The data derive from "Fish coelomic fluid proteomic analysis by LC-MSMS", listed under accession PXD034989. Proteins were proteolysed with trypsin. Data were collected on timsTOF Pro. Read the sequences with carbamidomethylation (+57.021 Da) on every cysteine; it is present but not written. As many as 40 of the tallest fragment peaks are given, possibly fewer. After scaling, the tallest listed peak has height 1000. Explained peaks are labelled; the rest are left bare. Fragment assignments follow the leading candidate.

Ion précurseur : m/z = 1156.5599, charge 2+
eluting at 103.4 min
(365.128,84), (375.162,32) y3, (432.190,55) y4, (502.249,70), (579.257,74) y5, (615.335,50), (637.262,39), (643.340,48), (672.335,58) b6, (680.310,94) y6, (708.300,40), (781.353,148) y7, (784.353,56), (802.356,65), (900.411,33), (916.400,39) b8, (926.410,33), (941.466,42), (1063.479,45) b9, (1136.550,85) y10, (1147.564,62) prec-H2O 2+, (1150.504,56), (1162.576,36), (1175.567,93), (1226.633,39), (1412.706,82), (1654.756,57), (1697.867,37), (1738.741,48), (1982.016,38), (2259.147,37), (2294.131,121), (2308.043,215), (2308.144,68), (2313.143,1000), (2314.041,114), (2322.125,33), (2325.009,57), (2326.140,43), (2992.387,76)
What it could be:
#1 EVCLGIDEFINQITTFGCPV (prob. 90%)
Modifications: only the fixed ones
Error: +8.1 ppm
Explained intensity: 20%
Backbone bonds with an ion: 9 of 19
Observed mass: 2311.105 Da